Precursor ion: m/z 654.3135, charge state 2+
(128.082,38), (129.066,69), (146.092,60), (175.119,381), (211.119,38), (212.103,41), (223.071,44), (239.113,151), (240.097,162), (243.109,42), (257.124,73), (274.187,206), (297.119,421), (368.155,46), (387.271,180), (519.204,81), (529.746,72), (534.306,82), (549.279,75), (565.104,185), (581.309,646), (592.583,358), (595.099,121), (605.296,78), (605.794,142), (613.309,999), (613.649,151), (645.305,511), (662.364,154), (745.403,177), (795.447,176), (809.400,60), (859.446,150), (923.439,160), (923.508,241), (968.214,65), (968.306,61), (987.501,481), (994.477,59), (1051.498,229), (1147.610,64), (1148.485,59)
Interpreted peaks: {"y1": 175.119, "y2": 274.187, "y3": 387.271, "y4": 534.306, "y5": 662.364, "y6": 809.400, "y7": 923.439, "y8": 994.477, "y9": 1051.498, "b2": 257.124, "y6-CH4SO": 745.403, "y7-CH4SO": 859.446, "y9-CH4SO": 987.501, "b2-H2O": 239.113, "b2-NH3": 240.097, "b3-NH3": 297.119, "b4-NH3": 368.155, "parent-H2O^2": 645.305, "internal GAN": 243.109}
Putative peptide: QQGANM[Oxidation]QM[Oxidation]LVR, 0.99
Elemental formula: C51H90N18O18S2
Monoisotopic mass: 1306.6122 Da
Precursor error: +0.2 ppm
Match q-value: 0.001
Taxon: Spironucleus salmonicida
Stretches of unproven order: none

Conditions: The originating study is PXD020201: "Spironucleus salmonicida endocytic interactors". Sample from Spironucleus salmonicida. Experimental condition: extract: native anti-HA co-immunoprecipitation eluate. Proteins were digested with trypsin. Recorded on Orbitrap Fusion Lumos.